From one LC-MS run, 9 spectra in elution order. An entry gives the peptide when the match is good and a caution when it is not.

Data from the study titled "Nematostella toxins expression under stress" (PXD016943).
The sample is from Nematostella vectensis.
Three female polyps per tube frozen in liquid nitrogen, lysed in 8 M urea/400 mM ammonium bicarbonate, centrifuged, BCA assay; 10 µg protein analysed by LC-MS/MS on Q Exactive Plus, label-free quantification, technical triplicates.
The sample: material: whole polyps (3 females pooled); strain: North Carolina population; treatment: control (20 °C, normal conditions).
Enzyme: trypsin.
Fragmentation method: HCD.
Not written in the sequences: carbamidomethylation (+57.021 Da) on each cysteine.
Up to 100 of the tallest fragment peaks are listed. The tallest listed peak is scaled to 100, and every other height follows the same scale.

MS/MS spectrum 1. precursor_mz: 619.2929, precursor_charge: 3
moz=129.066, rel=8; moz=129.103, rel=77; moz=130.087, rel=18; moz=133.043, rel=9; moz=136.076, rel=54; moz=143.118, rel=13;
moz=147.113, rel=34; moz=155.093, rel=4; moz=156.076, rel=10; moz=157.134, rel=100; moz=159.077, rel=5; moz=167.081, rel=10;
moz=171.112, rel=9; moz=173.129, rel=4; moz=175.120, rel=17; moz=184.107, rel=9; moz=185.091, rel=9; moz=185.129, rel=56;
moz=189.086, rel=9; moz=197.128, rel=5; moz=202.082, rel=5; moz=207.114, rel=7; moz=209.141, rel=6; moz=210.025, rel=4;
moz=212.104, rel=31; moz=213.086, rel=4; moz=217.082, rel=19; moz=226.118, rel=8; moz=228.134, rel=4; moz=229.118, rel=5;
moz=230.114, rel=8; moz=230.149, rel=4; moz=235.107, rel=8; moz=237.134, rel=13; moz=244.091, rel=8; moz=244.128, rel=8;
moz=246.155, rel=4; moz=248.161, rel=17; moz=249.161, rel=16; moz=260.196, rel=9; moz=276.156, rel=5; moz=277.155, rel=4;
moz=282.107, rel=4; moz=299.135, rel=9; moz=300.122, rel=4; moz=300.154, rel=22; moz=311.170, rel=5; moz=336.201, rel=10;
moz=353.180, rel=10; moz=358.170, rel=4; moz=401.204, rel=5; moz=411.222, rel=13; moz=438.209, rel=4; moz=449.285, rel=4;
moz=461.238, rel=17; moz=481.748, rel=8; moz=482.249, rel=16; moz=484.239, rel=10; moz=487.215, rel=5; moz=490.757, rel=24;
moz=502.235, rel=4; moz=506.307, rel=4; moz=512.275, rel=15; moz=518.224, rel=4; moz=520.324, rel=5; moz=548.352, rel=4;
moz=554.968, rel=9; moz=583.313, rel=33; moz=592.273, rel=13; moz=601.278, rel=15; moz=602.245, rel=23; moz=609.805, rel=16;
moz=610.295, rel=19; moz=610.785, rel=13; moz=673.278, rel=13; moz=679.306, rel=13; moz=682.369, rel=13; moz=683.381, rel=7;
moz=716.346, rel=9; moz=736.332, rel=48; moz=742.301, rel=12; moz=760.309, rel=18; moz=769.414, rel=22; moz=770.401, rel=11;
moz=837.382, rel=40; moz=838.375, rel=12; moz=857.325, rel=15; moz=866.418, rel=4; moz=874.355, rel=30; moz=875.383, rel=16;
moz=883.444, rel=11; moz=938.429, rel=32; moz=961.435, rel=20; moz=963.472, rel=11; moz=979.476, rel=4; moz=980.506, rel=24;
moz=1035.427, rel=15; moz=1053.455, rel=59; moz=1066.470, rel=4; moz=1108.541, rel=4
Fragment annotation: y(1)-H2O 129.103 | y(1)-NH3 130.087 | imm Y 136.076 | y(1) 147.113 | b(2)-NH3 226.118 | y(2)-H2O 230.149 | b(4)-H2O²⁺ 235.107 | y(2) 248.161 | int SNP 299.135 | b(3) 358.170 | y(3) 411.222 | y(9)-H2O²⁺ 481.748 | y(9)-NH3²⁺ 482.249 | b(4) 487.215 | y(9)²⁺ 490.757 | y(4) 512.275 | y(5) 583.313 | b(5) 602.245 | b(6) 673.278 | y(6) 682.369 | b(7)-H2O 742.301 | b(7) 760.309 | y(7) 769.414 | b(8)-NH3 857.325 | y(8)-NH3 866.418 | b(8) 874.355 | y(8) 883.444 | y(9)-NH3 963.472 | y(9) 980.506
Best hit: KNDEDASNPNSVATYTK as its M+2 isotope (98%)
Monoisotopic mass: 1852.8439 Da

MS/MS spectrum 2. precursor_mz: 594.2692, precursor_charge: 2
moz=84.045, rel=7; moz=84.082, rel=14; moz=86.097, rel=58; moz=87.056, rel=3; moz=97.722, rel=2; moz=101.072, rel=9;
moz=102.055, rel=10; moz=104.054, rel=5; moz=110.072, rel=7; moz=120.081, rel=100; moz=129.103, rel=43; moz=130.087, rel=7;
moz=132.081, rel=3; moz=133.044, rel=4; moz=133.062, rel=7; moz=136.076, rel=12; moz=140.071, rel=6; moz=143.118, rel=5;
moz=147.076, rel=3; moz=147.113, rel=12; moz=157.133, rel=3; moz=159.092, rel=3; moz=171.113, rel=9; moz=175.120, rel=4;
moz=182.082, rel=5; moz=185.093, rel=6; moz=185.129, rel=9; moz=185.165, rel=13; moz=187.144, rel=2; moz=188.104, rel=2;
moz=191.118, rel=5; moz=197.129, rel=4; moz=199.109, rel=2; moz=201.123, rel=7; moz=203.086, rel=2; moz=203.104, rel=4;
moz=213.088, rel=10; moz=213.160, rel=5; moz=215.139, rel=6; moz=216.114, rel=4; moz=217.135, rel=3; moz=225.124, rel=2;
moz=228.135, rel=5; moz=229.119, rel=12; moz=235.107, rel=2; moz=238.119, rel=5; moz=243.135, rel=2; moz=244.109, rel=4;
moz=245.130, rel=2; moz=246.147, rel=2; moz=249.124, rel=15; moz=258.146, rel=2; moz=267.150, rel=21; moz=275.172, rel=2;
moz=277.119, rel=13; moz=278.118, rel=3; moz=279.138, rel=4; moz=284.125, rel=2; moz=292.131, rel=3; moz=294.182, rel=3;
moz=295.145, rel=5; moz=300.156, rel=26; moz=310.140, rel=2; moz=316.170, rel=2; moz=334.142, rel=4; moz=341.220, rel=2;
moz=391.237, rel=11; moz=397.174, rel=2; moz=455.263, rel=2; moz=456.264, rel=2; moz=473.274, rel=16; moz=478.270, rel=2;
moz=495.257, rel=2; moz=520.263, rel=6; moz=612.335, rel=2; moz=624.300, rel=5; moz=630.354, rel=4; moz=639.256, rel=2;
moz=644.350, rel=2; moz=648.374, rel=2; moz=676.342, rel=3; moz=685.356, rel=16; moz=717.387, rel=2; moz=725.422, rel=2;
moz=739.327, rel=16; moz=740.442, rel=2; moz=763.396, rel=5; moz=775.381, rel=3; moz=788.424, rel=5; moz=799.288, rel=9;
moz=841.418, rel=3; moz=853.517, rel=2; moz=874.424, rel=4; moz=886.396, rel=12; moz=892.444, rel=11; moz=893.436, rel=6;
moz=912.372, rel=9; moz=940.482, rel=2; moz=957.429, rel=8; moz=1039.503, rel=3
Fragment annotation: imm E-H2O 84.045 | imm K-NH3 84.082 | imm N 87.056 | a(1) 102.055 | imm F 120.081 | y(1)-H2O 129.103 | y(1)-NH3 130.087 | y(1) 147.113 | a(2) 203.104 | b(2)-H2O 213.088 | b(3)-H2O 284.125 | y(2) 294.182 | int AFD 334.142 | y(4) 495.257 | y(5) 624.300 | y(6) 739.327 | y(7) 886.396 | y(8) 957.429
Best hit: ETAFDENSFK (98%)
Monoisotopic mass: 1186.5142 Da
Error: +8.1 ppm

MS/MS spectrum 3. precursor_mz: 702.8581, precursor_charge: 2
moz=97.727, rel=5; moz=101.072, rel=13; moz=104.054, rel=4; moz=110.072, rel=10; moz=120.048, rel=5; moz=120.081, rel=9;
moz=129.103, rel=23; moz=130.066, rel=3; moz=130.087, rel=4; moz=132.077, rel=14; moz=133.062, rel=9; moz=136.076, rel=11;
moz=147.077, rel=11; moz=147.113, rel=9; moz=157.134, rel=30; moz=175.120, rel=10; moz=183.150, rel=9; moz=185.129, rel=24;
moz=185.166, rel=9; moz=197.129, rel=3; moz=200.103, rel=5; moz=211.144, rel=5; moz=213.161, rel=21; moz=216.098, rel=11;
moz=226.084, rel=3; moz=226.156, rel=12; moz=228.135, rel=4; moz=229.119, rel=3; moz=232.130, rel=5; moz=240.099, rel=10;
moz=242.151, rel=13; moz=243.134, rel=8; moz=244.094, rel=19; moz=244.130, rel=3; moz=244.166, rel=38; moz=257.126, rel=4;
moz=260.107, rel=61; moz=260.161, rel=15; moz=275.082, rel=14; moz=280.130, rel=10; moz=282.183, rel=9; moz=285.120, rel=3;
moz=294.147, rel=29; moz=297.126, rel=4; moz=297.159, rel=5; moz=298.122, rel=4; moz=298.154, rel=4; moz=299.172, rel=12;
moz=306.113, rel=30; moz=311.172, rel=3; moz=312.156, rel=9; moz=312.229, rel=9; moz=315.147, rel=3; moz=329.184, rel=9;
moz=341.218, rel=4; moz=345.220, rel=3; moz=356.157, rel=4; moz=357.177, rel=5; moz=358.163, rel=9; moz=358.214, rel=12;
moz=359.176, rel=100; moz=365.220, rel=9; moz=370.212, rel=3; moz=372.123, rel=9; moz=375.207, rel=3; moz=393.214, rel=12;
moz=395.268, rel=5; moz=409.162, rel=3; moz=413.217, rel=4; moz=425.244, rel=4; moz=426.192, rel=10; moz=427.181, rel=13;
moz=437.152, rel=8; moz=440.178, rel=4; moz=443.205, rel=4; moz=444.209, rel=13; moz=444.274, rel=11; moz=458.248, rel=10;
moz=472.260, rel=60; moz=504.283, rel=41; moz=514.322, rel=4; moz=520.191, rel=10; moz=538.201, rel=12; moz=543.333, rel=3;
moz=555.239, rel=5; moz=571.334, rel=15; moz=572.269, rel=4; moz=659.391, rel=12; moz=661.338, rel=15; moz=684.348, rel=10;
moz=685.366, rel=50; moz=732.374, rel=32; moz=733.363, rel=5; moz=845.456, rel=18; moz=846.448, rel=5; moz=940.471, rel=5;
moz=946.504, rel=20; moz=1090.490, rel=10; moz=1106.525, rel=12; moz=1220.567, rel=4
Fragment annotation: imm Q 101.072 | imm M 104.054 | y(1)-H2O 129.103 | y(1)-NH3 130.087 | y(1) 147.113 | a(2) 157.134 | b(2) 185.129 | y(2)-H2O 226.156 | y(2) 244.166 | b(3) 299.172 | y(3) 375.207 | y(6) 661.338 | y(7) 732.374 | y(8) 845.456 | y(9) 946.504 | y(10) 1106.525 | y(11) 1220.567
Best hit: ALNCTIASQAMPK (99%)
Monoisotopic mass: 1403.6901 Da
Error: +8.2 ppm

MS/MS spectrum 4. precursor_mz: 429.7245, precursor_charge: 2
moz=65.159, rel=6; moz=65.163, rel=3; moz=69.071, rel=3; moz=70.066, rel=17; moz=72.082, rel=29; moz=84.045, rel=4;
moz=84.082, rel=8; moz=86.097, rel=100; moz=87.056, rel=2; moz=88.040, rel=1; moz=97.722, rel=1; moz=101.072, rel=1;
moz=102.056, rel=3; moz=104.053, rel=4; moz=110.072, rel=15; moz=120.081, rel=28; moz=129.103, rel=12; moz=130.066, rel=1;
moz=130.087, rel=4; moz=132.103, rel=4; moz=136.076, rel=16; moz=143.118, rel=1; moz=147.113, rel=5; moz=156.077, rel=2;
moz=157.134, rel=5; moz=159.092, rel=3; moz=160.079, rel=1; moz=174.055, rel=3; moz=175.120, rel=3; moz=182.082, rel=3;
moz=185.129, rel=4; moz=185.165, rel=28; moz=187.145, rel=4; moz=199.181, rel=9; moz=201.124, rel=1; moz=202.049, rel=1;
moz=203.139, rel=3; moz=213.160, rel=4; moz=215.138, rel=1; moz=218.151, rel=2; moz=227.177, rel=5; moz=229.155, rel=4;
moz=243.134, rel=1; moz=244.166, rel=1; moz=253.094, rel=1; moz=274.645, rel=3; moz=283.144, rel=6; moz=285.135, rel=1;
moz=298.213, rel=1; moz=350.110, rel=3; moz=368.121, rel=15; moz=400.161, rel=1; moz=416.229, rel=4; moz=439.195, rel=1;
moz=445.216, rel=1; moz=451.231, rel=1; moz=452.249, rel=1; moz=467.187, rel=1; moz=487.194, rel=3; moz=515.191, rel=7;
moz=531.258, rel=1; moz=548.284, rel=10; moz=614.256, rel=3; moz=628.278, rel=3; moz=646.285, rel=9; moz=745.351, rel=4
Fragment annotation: imm V 72.082 | imm L/I 86.097 | imm D 88.040 | imm H 110.072 | imm F 120.081 | y(1) 132.103 | a(2) 185.165 | b(2) 213.160 | int DH 253.094 | int HF 285.135 | int DDH 368.121 | int DHF 400.161 | y(3) 416.229 | int VDDH 467.187 | int DDHF 515.191 | y(4) 531.258 | y(5)-H2O 628.278 | y(5) 646.285 | y(6) 745.351
Best hit: LVDDHFL (70%)

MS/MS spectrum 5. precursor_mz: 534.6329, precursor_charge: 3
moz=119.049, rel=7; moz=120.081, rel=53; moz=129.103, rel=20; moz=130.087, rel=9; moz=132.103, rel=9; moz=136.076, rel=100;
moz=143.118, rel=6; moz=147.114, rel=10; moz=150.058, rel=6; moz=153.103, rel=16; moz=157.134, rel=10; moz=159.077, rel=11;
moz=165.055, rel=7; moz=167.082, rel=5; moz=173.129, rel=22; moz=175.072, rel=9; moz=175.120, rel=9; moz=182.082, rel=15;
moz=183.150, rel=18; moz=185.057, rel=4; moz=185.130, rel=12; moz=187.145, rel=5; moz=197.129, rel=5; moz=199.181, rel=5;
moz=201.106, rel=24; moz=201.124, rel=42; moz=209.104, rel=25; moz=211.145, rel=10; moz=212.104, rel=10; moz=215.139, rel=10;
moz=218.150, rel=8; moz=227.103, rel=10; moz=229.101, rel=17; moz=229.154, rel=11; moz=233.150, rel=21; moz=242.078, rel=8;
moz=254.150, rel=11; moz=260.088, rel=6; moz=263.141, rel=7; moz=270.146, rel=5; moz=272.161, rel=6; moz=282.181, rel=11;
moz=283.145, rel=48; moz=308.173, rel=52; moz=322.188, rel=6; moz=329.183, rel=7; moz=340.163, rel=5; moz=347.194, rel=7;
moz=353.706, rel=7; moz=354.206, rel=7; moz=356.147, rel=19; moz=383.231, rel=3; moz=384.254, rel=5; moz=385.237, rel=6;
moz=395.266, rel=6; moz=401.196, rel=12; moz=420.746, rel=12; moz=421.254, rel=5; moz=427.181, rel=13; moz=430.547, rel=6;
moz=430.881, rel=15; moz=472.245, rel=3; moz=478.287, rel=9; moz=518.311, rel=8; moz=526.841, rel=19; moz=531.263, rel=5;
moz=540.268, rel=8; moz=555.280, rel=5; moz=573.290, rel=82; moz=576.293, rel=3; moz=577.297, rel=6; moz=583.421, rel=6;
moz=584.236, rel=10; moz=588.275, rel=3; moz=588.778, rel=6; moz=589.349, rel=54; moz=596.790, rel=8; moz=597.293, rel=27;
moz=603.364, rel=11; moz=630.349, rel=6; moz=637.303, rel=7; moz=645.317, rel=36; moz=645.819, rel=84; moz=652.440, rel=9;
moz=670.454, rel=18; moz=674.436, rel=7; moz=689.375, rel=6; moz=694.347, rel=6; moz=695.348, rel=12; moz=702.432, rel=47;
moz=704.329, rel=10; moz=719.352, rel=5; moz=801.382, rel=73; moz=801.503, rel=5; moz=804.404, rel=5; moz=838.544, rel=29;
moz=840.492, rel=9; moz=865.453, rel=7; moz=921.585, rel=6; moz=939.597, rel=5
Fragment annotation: y(1)-H2O 129.103 | y(1)-NH3 130.087 | y(1) 147.114 | y(2)-NH3 201.124 | b(2) 209.104 | y(2) 218.150 | int PIA 282.181 | b(3) 308.173 | y(3)-H2O 329.183 | y(3) 347.194 | int PEE 356.147 | int PIAI 395.266 | y(7)²⁺ 401.196 | int PEEA 427.181 | b(5) 518.311 | y(5)-H2O 555.280 | y(5) 573.290 | int PMPEE 584.236 | b(6) 589.349 | a(7) 674.436 | b(7) 702.432 | y(6) 704.329 | y(7) 801.382 | b(8) 801.503
Best hit: AHVPIAIVPMPEEAK (99%)
Monoisotopic mass: 1600.8647 Da
Error: +7.6 ppm

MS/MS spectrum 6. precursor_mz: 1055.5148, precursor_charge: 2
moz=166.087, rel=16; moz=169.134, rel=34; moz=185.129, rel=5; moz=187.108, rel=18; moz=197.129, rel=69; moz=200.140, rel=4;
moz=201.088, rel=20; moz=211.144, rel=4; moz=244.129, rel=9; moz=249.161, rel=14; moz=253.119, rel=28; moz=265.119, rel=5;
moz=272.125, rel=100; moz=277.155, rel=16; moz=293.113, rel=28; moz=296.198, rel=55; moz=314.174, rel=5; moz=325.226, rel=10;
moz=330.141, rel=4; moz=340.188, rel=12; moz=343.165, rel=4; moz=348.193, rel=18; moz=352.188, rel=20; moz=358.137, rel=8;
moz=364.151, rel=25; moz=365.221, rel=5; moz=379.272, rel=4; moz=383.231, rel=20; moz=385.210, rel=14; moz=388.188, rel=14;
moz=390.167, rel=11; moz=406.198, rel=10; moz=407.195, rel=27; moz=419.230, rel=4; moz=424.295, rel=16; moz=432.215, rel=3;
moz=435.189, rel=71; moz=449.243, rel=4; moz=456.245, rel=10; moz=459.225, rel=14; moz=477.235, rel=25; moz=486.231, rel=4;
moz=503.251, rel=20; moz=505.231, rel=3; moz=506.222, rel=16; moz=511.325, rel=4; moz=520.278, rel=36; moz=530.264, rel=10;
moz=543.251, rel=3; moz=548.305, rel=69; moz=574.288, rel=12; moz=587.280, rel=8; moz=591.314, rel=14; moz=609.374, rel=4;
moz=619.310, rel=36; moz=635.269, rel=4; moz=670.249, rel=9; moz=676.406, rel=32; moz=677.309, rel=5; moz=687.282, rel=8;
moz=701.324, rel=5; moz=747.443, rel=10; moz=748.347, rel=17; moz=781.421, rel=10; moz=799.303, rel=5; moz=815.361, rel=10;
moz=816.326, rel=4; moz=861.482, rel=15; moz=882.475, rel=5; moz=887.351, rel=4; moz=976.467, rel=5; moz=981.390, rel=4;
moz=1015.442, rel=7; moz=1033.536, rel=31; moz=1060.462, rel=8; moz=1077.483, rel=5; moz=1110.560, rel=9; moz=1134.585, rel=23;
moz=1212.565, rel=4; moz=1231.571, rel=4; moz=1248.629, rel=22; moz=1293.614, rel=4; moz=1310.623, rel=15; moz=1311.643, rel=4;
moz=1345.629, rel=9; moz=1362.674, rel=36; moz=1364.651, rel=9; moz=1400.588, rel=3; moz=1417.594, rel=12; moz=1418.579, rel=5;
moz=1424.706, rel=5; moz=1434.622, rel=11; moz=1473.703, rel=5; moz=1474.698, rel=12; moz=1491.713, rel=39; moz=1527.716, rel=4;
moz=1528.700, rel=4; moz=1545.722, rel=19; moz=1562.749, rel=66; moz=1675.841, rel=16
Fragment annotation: y(1) 166.087 | int PV-CO 169.134 | int LA 185.129 | int VS 187.108 | int PV 197.129 | int AK 200.140 | int AE 201.088 | a(3) 244.129 | int YL-CO 249.161 | y(2) 253.119 | int EY-CO 265.119 | b(3) 272.125 | int YL 277.155 | int EY 293.113 | int PVV 296.198 | int LAE 314.174 | int KPV 325.226 | int NNT 330.141 | int YLA 348.193 | y(3) 352.188 | int ENN 358.137 | int AEY 364.151 | int PVVS 383.231 | int EYL-H2O 388.188 | int EYL 406.198 | a(4) 407.195 | int KPVV 424.295 | b(4) 435.189 | int AEYL 477.235 | b(5)-H2O 530.264 | y(5) 548.305 | a(6) 591.314 | b(6) 619.310 | y(6) 676.406 | y(7) 747.443 | b(7) 748.347 | y(8) 861.482 | y(10) 1033.536 | b(10)-NH3 1060.462 | b(10) 1077.483 | y(11) 1134.585 | y(12) 1248.629 | y(13) 1362.674 | b(14)-NH3 1417.594 | b(14) 1434.622 | y(14)-H2O 1473.703 | y(14)-NH3 1474.698 | y(14) 1491.713 | y(15)-NH3 1545.722 | y(15) 1562.749 | y(16) 1675.841
Best hit: AAEYLAENNTGDNAKPVVSF (99%)
Monoisotopic mass: 2109.0015 Da
Error: +6.4 ppm

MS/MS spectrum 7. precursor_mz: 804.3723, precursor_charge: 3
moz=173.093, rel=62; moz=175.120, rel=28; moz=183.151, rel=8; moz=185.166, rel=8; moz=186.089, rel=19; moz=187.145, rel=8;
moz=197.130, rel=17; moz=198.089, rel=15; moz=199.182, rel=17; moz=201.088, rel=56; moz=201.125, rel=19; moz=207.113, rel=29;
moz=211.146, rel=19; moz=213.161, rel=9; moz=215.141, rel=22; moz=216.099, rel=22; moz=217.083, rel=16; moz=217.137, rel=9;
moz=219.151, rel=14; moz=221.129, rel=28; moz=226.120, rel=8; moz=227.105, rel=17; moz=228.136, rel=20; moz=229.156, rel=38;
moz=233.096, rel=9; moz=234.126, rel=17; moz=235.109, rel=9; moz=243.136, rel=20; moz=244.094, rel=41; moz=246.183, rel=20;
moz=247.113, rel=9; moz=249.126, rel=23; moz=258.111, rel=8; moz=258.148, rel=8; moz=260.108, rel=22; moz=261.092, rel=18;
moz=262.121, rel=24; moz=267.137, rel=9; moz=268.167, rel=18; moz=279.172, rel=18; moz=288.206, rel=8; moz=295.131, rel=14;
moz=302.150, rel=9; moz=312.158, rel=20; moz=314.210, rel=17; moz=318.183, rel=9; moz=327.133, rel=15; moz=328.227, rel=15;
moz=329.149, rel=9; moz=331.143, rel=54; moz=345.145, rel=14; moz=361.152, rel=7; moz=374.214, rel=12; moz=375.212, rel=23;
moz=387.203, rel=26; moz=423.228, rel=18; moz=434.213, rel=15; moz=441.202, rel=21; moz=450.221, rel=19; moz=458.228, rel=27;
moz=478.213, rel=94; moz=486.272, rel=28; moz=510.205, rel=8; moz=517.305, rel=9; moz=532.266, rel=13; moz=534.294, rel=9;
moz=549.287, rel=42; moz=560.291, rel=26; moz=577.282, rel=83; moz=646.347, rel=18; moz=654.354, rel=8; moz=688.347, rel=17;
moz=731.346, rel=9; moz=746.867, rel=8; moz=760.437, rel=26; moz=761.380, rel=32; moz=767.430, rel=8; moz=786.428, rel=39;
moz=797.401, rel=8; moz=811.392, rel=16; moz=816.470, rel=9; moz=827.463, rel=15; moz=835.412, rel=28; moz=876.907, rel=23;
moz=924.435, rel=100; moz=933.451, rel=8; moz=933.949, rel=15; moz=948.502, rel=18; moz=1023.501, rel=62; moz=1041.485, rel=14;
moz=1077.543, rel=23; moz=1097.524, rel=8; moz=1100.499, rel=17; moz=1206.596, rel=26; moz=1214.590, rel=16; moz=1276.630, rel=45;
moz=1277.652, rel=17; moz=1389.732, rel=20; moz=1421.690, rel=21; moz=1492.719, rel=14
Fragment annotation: a(2) 173.093 | b(2) 201.088 | y(2)-H2O 258.148 | int QDT-H2O 327.133 | b(3) 329.149 | int QDT 345.145 | y(3) 423.228 | int QDTL 458.228 | y(4) 560.291 | y(5) 688.347 | y(12)²⁺ 746.867 | y(13)²⁺ 811.392 | y(6) 835.412 | y(14)²⁺ 876.907 | y(15)-H2O²⁺ 924.435 | y(15)²⁺ 933.451 | y(15)²⁺ isotope 933.949 | y(7) 948.502 | y(17)²⁺ 1041.485 | y(8) 1077.543 | y(9) 1206.596 | y(11) 1421.690 | y(12) 1492.719
Best hit: AEQDTLMEASQEELFQHFEK as its M+1 isotope (99%)
Monoisotopic mass: 2409.0795 Da

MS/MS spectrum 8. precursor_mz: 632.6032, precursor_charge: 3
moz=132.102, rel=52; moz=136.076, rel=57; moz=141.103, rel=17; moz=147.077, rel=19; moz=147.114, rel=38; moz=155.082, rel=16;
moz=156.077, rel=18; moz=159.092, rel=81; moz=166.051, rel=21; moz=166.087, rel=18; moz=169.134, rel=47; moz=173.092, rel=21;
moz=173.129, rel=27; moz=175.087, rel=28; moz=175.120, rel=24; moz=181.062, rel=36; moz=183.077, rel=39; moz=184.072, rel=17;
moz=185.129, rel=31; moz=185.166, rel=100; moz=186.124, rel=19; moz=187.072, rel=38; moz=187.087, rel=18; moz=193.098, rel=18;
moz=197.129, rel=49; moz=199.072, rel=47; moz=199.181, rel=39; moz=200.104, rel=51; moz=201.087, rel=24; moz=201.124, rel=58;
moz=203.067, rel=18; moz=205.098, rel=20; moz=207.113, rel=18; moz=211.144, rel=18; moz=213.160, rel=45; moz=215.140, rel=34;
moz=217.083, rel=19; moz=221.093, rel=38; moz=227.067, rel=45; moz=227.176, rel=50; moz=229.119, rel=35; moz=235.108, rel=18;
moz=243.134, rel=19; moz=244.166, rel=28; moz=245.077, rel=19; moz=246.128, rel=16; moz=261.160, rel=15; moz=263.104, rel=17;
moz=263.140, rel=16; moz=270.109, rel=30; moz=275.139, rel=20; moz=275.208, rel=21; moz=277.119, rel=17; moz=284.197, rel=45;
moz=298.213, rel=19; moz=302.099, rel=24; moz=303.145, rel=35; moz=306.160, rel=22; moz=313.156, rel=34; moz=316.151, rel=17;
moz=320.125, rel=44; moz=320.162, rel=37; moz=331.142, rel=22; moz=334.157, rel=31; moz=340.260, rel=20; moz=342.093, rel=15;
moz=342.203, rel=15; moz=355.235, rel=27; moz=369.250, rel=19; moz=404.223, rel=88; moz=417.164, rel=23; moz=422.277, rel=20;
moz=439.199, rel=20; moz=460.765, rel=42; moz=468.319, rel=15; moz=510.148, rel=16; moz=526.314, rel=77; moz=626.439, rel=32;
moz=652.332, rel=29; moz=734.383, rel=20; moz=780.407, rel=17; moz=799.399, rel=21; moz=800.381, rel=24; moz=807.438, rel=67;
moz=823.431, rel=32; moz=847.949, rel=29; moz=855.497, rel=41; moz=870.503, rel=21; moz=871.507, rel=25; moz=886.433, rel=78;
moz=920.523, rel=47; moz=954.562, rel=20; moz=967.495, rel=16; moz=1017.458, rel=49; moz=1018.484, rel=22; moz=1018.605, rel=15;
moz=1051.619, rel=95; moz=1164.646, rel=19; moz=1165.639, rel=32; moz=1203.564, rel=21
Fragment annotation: y(1) 147.114 | imm W 159.092 | a(2) 217.083 | b(2)-H2O 227.067 | b(2) 245.077 | y(2) 275.208 | b(3)-H2O 342.093 | y(3) 422.277 | y(5) 652.332 | y(6) 799.399 | y(7) 886.433
Best hit: EDDGEFWMSFDDFKK (90%)
Monoisotopic mass: 1894.7720 Da
Error: +8.3 ppm

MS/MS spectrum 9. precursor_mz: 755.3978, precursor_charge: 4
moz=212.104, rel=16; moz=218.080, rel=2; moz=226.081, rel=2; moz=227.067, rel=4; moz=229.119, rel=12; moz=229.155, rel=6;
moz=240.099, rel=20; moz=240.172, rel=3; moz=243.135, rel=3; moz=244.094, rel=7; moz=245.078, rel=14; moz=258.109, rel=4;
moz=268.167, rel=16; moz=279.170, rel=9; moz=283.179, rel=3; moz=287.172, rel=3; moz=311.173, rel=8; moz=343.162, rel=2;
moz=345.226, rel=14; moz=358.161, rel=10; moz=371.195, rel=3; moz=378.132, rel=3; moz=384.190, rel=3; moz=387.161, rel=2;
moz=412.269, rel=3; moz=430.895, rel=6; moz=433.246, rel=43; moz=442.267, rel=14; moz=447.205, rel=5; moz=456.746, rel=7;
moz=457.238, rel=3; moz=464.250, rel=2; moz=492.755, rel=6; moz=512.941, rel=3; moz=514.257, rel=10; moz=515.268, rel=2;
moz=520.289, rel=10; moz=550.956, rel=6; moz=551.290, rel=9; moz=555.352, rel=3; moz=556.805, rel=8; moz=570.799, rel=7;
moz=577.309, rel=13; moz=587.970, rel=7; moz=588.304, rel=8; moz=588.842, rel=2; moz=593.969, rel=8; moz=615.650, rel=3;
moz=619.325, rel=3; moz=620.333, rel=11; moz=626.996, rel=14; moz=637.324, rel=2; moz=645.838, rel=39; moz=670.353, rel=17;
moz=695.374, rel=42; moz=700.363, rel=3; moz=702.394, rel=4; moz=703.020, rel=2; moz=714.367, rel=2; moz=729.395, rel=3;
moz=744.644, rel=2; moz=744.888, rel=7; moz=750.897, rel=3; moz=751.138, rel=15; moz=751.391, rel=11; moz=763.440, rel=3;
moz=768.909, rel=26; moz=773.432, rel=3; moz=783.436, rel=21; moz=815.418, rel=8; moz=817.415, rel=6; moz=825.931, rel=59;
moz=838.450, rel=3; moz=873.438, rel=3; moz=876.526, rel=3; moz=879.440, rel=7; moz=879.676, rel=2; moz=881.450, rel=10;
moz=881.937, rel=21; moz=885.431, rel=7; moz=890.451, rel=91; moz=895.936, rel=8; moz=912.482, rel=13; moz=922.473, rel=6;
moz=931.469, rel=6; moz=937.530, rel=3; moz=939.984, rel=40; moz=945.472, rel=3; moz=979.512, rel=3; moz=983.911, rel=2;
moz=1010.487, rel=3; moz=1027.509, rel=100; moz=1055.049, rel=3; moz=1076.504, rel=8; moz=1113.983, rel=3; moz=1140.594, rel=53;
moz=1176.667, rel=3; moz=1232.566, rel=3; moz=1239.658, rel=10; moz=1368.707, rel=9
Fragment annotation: int EN-H2O 226.081 | int ED-H2O 227.067 | int DI 229.119 | int EL 243.135 | int EN 244.094 | int ED 245.078 | int VEN 343.162 | y(3) 345.226 | int LED 358.161 | b(3) 412.269 | y(12)³⁺ 430.895 | b(7)²⁺ 456.746 | y(4)-NH3 457.238 | y(14)³⁺ 512.941 | b(8)²⁺ 514.257 | y(10)²⁺ 520.289 | y(15)³⁺ 550.956 | y(15)³⁺ isotope 551.290 | b(9)²⁺ 570.799 | y(11)²⁺ 577.309 | y(16)³⁺ 593.969 | b(10)²⁺ 620.333 | y(17)³⁺ 626.996 | y(12)-NH3²⁺ 637.324 | y(12)²⁺ 645.838 | b(5) 670.353 | y(13)²⁺ 695.374 | y(7) 729.395 | prec-H2O⁴⁺ 750.897 | prec-NH3⁴⁺ 751.138 | prec-NH3⁴⁺ isotope 751.391 | y(14)²⁺ 768.909 | b(6) 783.436 | b(13)²⁺ 815.418 | y(15)-NH3²⁺ 817.415 | y(15)²⁺ 825.931 | y(16)-H2O²⁺ 881.450 | y(16)-NH3²⁺ 881.937 | y(16)²⁺ 890.451 | b(7) 912.482 | y(17)-NH3²⁺ 931.469 | y(17)²⁺ 939.984 | b(8)-NH3 1010.487 | b(8) 1027.509 | b(9) 1140.594 | b(10) 1239.658 | b(11) 1368.707
Best hit: (carb)-VLREELEDIVENFVHNGPRPASEGIR (25%)